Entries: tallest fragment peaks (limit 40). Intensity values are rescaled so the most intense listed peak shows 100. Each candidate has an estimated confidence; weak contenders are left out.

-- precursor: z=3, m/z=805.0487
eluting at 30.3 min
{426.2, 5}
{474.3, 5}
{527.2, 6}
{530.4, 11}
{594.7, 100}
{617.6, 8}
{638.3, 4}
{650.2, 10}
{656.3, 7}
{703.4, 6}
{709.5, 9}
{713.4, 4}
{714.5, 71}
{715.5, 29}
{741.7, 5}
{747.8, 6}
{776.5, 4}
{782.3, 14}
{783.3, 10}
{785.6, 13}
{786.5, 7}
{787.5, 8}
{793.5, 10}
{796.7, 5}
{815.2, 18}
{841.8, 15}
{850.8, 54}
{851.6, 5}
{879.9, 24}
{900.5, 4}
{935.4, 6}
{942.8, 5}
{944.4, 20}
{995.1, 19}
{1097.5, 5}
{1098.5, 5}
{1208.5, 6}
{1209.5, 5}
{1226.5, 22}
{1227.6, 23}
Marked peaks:
mz,ion
530.4,y3 +PGK(+229.16)
617.6,y4 +S
714.5,y5 +P
785.6,y6 +A
594.7,y10(2+)
879.9,y16(2+)
944.4,y17(2+) +E
709.5,y19(3+) +HT
426.2,b3 +(+42.01)-MDH
527.2,b4 +T
656.3,b5 +E
713.4,b6 +G
1097.5,b10
1226.5,b11 +E
815.2,b15(2+)
638.3,b5-H2O
782.3,b7-H2O
1208.5,b11-H2O
850.8,b16(2+) or y15(2+)
715.5,y5+i
786.5,y6+i
1209.5,b11-H2O+i
Top candidate: (+42.01)-MDHTEGSPAEEPPAHAPSPGK(+229.16) (prob. 99%)
PTMs: acetylation on the N-terminus and a TMT 6/10/11-plex tag on K21 | Molecular formula: C100[13C]4H158N27[15N]O36S | Theoretical neutral mass: 2412.1219 Da | Backbone bonds with an ion: 11 of 20 | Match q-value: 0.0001 | From protein: Recombining binding protein suppressor of hairless (RBPJ, Q06330) | Organism: Homo sapiens | Measured neutral mass: 2412.124 Da | Stretches of unproven order: M1-D2, S7-E10, P12-H15, P19-K21

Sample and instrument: In terms of species, the sample is from Homo sapiens. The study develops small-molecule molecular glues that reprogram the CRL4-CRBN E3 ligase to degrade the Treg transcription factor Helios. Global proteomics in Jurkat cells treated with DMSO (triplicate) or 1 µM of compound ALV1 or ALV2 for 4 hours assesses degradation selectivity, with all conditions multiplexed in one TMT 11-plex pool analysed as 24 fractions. Sample details: run type: fraction series; strain: Jurkat; material: cells; health: T-cell acute lymphoblastic leukemia cell line; time: 4 hours; tmt channels: vehicle (DMSO) x3, ALV1 1 µM, ALV2 1 µM; fraction: 11. The proteins were cleaved with trypsin. The fragmentation method was CID, and the measurements were made on Orbitrap Fusion Lumos. MS2 resolution: low (0.5 m/z tolerance).